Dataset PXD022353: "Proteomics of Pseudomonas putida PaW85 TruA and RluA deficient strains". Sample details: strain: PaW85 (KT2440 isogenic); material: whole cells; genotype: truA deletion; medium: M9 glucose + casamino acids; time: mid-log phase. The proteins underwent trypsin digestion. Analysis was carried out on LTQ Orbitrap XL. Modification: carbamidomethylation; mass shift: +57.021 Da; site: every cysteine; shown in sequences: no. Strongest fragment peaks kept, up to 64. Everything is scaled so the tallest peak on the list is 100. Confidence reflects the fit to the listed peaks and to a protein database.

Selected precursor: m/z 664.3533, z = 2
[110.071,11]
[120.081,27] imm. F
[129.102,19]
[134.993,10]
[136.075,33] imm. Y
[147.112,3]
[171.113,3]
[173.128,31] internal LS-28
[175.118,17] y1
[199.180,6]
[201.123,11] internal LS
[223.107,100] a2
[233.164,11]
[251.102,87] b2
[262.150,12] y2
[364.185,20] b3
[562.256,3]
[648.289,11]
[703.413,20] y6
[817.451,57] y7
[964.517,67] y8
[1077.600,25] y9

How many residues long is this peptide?
11 residues long.

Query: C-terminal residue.
R (arginine).

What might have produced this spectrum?
SYLFNSQLLSR (confidence 0.99)

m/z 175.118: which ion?
You are looking at y1 at m/z 175.118, which corresponds to the last residue (R), charge 1+.

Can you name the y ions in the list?
y1, y2, y6, y7, y8 and y9.

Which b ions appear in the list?
b2 and b3.

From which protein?
N-succinylarginine dihydrolase (astB, Q88EI5), residues 308 to 318.